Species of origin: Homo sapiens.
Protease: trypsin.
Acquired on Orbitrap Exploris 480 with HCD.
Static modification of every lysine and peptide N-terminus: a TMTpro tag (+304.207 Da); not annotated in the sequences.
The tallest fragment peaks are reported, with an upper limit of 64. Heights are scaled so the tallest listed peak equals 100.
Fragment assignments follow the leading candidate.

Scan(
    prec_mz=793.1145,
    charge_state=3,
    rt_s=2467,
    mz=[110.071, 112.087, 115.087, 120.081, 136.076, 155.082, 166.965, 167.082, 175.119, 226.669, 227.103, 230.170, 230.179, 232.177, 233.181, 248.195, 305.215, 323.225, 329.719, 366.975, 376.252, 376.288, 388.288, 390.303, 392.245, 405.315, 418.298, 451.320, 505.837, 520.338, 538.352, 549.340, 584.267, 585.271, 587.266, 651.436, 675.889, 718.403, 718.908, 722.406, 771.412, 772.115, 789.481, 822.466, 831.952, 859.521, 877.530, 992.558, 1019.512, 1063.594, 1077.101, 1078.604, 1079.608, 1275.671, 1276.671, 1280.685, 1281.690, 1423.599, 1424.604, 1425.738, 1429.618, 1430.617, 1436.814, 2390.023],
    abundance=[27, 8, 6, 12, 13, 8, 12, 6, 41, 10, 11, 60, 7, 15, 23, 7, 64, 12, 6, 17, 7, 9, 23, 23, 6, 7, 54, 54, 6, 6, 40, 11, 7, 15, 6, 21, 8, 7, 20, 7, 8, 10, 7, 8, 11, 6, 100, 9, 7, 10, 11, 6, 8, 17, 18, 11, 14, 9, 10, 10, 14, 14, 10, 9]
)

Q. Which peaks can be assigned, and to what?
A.
451.32	y1 +K
538.35	y2 +S
651.44	y3 +L
877.53	y5 +PE
992.56	y6 +D
1063.59	y7 +A
418.30	b1 +I
549.34	b2 +M
520.34	y2-H2O
859.52	y5-H2O
1275.67	y9-CH4SO
1436.81	b8-CH4SO
390.30	a1
305.22	tag ion
1276.67	y9-CH4SO 13C

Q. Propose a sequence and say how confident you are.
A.
- IMGKM[Oxidation]EADPELSK (fairly confident)